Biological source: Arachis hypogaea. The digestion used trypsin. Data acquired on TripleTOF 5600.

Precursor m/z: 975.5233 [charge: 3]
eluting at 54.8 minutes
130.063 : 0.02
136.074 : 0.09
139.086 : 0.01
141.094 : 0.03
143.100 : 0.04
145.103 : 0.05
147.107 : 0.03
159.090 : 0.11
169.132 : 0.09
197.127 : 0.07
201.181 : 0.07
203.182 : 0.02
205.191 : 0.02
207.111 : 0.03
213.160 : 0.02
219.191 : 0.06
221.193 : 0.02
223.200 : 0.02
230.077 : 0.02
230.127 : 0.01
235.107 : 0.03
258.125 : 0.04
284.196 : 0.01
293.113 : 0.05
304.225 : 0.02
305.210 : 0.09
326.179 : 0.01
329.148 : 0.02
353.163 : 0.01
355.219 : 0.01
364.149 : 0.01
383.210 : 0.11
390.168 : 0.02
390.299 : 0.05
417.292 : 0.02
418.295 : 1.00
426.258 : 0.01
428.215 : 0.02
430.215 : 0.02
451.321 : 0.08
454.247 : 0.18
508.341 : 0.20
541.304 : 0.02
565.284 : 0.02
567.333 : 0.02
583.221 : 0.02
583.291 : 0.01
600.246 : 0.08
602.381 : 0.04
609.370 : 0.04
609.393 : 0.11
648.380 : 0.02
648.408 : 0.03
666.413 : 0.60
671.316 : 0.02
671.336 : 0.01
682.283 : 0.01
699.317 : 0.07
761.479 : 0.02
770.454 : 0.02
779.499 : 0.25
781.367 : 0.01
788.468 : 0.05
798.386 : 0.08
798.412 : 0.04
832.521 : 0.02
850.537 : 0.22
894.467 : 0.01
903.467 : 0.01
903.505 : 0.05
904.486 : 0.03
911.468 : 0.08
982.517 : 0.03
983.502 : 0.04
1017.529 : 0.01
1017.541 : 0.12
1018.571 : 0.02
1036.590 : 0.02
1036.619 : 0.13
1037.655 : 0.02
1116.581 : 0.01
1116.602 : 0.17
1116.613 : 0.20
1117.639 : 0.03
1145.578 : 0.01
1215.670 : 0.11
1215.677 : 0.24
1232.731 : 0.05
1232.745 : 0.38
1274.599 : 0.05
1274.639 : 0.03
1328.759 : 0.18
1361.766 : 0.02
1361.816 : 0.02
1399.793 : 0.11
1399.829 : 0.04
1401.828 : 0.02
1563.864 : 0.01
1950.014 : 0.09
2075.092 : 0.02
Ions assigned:
  451.321 y1
  508.341 y2
  609.393 y3
  666.413 y4
  779.499 y5
  850.537 y6
  1036.619 y7
  1232.731 y9
  1361.766 y10
  418.295 b1
  602.381 b3
  788.468 b4
  903.505 b5
  1017.529 b6
  1116.602 b7
  1215.670 b8
  1328.759 b9
  1399.793 b10
  648.408 y4-H2O
  761.479 y5-H2O
  832.521 y6-H2O
  770.454 b4-H2O
  390.299 a1
  197.127 internal-PV
  213.160 internal-VL
  230.077 internal-N[Deamidated]N
  235.107 internal-AY
  258.125 internal-WA
  284.196 internal-VLA
  293.113 internal-YE
  329.148 internal-N[Deamidated]NV
  364.149 internal-AYE
  383.210 internal-PVW
  390.168 internal-YEP
  428.215 internal-N[Deamidated]NVV
  454.247 internal-PVWA
  567.333 internal-PVWAI
  600.246 internal-PSWN[Deamidated]N
  699.317 internal-PSWN[Deamidated]NV
  136.074 immonium Y
  159.090 immonium W
Sequence: [iTRAQ8plex]-IPSWN[Deamidated]NVVLAYEPVWAIGTGK[iTRAQ8plex] with an M+1 precursor
Probability correct: 80%
Also possible: [iTRAQ8plex]-IPSWNN[Deamidated]VVLAYEPVWAIGTGK[iTRAQ8plex] with an M+1 precursor 5%